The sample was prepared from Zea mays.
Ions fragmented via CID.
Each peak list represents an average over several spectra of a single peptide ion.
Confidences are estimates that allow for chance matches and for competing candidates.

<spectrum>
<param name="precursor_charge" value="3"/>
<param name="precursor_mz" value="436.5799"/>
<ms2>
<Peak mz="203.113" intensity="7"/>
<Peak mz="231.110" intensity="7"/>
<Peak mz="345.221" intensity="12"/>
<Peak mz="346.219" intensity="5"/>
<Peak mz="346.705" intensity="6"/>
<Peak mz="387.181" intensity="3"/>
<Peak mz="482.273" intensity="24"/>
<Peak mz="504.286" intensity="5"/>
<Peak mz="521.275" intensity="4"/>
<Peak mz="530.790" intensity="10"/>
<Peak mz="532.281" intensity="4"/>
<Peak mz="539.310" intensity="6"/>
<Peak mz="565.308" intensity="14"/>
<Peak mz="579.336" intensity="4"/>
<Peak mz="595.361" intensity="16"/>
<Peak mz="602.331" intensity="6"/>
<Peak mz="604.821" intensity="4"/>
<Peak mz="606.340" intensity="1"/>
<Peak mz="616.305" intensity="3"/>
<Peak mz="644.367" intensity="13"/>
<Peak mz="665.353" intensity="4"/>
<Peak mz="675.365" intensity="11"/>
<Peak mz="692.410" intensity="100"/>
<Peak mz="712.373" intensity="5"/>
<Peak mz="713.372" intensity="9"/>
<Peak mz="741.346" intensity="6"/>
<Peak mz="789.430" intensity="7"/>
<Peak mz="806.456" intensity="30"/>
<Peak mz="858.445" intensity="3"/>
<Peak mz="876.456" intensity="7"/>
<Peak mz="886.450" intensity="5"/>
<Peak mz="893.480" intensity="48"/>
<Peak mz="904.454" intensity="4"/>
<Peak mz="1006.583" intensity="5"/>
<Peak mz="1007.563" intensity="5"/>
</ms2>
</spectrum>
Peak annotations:
y(3) +GIR: 345.221
y(4) +H: 482.273
y(5) +L: 595.361
y(6) +P: 692.410
y(6)^2: 346.705
y(7) +N: 806.456
y(8) +S: 893.480
y(9) +L: 1006.583
y(10)^2 +A: 539.310
y(11)^2 +M: 604.821
b(2) +VM: 231.110
b(6): 616.305
b(7) +P: 713.372
y(6)-17: 675.365
y(7)-17: 789.430
y(8)-17: 876.456
y(10)-17^2: 530.790
a(2): 203.113
y(3) iso1: 346.219
Match: VMALSNPLHGIR (secure, 99%)
Modified residues: none | Monoisotopic mass: 1306.7180 Da | Order not shown by the fragments: G10-R12